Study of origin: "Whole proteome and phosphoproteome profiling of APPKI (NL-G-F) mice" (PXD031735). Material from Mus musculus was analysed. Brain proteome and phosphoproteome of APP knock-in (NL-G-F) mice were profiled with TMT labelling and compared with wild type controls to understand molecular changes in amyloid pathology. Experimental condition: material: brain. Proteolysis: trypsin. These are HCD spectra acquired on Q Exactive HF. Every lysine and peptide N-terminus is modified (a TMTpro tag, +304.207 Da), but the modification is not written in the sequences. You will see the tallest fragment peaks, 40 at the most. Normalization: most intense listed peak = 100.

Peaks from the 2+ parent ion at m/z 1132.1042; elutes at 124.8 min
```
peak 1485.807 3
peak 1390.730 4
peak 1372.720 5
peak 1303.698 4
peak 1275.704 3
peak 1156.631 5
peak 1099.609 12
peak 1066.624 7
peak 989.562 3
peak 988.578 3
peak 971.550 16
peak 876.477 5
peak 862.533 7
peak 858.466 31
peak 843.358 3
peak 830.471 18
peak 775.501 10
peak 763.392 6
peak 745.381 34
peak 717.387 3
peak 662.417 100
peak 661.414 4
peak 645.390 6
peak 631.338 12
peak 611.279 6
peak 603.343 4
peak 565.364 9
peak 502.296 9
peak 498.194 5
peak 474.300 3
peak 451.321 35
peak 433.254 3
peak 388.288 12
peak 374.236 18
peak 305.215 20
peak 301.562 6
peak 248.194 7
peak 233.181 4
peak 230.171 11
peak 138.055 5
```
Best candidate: S[+79.9663]QENILQGFSLPNK
Conf.: almost certain
Elemental formula: C85[13C]14H162N21[15N]4O32P
Theoretical neutral mass: 2262.1906 Da
Mass error: +1.4 ppm
Bonds covered: 7 of 13
Measured neutral mass: 2262.194 Da
Stretches of unproven order: S1-N4, I5-Q7, G8-F9
Peak labels:
m/z 305.215: intact tag
m/z 451.321: y1
m/z 502.296: b2-H3PO4
m/z 565.364: y2
m/z 631.338: b3-H3PO4
m/z 645.390: y3-NH3
m/z 662.417: y3
m/z 745.381: b4-H3PO4
m/z 775.501: y4
m/z 843.358: b4
m/z 858.466: b5-H3PO4
m/z 862.533: y5
m/z 971.550: b6-H3PO4
m/z 1066.624: y7
m/z 1099.609: b7-H3PO4
m/z 1156.631: b8-H3PO4
m/z 1303.698: b9-H3PO4
m/z 1390.730: b10-H3PO4